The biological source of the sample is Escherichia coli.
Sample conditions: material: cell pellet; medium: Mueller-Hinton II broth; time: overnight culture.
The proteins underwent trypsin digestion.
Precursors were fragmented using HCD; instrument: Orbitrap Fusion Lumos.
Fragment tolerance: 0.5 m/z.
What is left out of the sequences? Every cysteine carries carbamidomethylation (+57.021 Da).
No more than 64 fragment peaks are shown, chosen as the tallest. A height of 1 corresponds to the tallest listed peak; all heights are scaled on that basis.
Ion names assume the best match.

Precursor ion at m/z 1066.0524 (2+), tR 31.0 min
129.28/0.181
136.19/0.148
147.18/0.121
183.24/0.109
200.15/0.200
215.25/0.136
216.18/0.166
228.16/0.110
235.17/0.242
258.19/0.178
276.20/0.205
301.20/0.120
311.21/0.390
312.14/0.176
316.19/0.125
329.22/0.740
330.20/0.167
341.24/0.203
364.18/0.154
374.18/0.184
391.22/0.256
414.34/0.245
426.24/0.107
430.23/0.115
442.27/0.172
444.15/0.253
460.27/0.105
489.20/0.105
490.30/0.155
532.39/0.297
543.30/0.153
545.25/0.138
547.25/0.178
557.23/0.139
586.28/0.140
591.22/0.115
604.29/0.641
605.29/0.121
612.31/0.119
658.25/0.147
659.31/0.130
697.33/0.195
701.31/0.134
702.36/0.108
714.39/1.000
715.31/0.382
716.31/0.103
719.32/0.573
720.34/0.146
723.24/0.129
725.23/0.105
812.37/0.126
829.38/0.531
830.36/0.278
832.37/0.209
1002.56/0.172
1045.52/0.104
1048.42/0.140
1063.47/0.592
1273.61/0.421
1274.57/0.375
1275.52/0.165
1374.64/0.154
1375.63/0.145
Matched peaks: 147.18 y1 | 341.24 y3 | 714.39 y6 | 829.38 y7 | 1063.47 y9 | 532.39 y9++ | 1273.61 y11 | 1374.64 y12 | 215.25 b2 | 329.22 b3 | 442.27 b4 | 543.30 b5 | 658.25 b6 | 697.33 y6-NH3 | 812.37 y7-NH3 | 1045.52 y9-H2O | 311.21 b3-H2O | 301.20 a3 | 414.34 a4 | 715.31 y6 iso1 | 830.36 y7 iso1 | 1274.57 y11 iso1 | 1375.63 y12 iso1
Call: ITNITDVTPIPHN(deam)GCRPPK, good, 90%
Modified residues: deamidation on N13
Calculated monoisotopic mass: 2130.0892 Da
Explained intensity: 50%
Order not fixed by the main ion series: I1-T2, P9-I10, P11-H12, G14-R16